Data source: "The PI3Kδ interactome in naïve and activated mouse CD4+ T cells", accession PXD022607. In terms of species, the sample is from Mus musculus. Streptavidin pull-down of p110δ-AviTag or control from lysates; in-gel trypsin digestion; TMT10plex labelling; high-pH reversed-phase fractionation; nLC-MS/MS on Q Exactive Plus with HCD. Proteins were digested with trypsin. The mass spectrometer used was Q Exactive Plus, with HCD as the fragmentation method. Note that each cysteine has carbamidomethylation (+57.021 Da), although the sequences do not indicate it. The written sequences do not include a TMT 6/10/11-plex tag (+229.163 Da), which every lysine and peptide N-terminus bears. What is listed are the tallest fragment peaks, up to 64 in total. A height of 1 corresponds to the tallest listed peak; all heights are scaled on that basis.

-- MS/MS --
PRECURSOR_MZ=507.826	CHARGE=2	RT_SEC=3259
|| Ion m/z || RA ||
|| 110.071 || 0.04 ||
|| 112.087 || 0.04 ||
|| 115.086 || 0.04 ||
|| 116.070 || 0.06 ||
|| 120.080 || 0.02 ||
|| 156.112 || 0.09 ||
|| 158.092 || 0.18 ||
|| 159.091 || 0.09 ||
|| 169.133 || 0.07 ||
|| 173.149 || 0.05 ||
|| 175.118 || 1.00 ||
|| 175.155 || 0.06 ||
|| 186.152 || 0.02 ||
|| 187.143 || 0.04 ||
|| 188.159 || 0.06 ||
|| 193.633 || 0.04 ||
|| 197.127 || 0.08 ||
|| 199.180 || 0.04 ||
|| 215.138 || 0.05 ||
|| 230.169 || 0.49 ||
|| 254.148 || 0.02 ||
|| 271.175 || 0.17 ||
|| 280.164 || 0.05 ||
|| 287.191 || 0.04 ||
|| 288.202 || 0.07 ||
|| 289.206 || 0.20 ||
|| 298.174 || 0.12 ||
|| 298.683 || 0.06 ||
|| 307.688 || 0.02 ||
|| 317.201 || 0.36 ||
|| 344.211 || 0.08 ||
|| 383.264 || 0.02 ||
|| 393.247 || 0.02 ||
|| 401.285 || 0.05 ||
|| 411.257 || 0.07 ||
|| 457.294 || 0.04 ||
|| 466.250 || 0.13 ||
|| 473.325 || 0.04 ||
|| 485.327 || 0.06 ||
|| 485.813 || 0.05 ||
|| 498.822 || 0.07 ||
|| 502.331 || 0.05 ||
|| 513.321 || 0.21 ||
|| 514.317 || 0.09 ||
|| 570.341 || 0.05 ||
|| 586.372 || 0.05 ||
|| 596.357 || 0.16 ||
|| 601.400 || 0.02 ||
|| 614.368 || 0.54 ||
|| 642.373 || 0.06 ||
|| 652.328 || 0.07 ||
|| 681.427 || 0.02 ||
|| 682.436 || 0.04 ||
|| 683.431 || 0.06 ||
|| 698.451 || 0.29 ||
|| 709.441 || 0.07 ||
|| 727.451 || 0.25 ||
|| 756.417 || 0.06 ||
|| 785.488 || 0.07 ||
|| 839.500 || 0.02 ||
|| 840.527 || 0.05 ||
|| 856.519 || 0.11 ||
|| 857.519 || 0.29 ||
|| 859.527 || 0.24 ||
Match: SPVTLLR (99%)
Formula: C43[13C]4H84N11[15N]O12; Monoisotopic mass: 1013.6436 Da; Matched intensity: 67%; Bond coverage: 6 of 6; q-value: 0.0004; Observed mass: 1013.637 Da
Peaks accounted for: 112.09 -> imm R-NH3 | 158.09 -> y1-NH3 | 169.13 -> internal PV-CO | 175.12 -> y1 | 187.14 -> internal TL-CO | 197.13 -> internal PV | 215.14 -> internal TL | 230.17 -> tag ion | 271.18 -> y2-NH3 | 280.16 -> internal PVT-H2O | 288.20 -> y2 | 289.21 -> a1 | 298.17 -> internal PVT | 317.20 -> b1 | 401.29 -> y3 | 411.26 -> internal PVTL | 485.33 -> a3 | 498.82 -> precursor-H2O^2 | 502.33 -> y4 | 513.32 -> b3 | 586.37 -> a4 | 596.36 -> b4-H2O | 601.40 -> y5 | 614.37 -> b4 | 681.43 -> y6-NH3 | 698.45 -> y6 | 709.44 -> b5-H2O | 727.45 -> b5